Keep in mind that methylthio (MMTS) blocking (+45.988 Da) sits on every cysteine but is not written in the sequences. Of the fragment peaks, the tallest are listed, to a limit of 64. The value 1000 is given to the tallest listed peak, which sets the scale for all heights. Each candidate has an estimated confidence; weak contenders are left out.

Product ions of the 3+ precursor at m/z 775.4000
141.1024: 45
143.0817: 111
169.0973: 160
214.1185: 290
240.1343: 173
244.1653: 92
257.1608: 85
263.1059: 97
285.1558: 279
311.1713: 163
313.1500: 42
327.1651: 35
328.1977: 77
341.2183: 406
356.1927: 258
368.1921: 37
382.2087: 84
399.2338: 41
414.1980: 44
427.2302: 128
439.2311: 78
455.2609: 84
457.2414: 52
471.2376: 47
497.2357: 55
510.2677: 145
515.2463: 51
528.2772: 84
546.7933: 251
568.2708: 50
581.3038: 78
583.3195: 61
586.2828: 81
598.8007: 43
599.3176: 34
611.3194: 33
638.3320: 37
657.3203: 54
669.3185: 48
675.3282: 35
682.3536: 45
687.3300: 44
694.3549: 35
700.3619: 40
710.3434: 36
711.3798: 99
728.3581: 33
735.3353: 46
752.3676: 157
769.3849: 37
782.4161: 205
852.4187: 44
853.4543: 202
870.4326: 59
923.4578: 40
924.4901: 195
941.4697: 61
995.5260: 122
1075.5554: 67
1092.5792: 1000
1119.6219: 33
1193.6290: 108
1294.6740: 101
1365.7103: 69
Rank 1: AAAAAATATSTAATTPAAAAQQNPPK
Confidence in the match: 0.99
Elemental formula: C97H162N30O36 | Monoisotopic mass: 2323.1768 Da | Error: +0.6 ppm | Bonds covered: 21 of 25 | Measured neutral mass: 2323.178 Da | Peptide ends: one end was not made by the enzyme
Peak labels:
| m/z | ion |
|---|---|
| 244.1653 | y2 +PK |
| 341.2183 | y3 +P |
| 455.2609 | y4 +N |
| 583.3195 | y5 +Q |
| 711.3798 | y6 +Q |
| 782.4161 | y7 +A |
| 853.4543 | y8 +A |
| 924.4901 | y9 +A |
| 995.5260 | y10 +A |
| 1092.5792 | y11 +P |
| 546.7933 | y11^2 |
| 1193.6290 | y12 +T |
| 1294.6740 | y13 +T |
| 1365.7103 | y14 +A |
| 143.0817 | b2 +AA |
| 214.1185 | b3 +A |
| 285.1558 | b4 +A |
| 356.1927 | b5 +A |
| 427.2302 | b6 +A |
| 528.2772 | b7 +T |
| 599.3176 | b8 +A |
| 700.3619 | b9 +T |
| 694.3549 | y6-17 |
| 1075.5554 | y11-17 |
| 510.2677 | b7-18 |
| 581.3038 | b8-18 |
| 682.3536 | b9-18 |
| 870.4326 | b11-18 |
| 941.4697 | b12-18 |
| 257.1608 | a4 |
| 328.1977 | a5 |
| 399.2338 | a6 |
| 141.1024 | internal-PA-28 |
| 169.0973 | internal-PA |
| 240.1343 | internal-PAA |
| 311.1713 | internal-PAAA |
| 382.2087 | internal-PAAAA |

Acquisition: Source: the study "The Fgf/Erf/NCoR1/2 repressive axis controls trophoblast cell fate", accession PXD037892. Biological source: Mus musculus. Sample details: strain: TSGFP trophoblast stem cell line; material: trophoblast stem cells; genotype: Tbl1x-3xFlag overexpression; treatment: PD0325901; dose: 3 µM; extract: anti-FLAG co-immunoprecipitation of nuclear extract, on-bead digest; method: Orbitrap Fusion Lumos. The digestion used trypsin. Fragment ions were generated by HCD.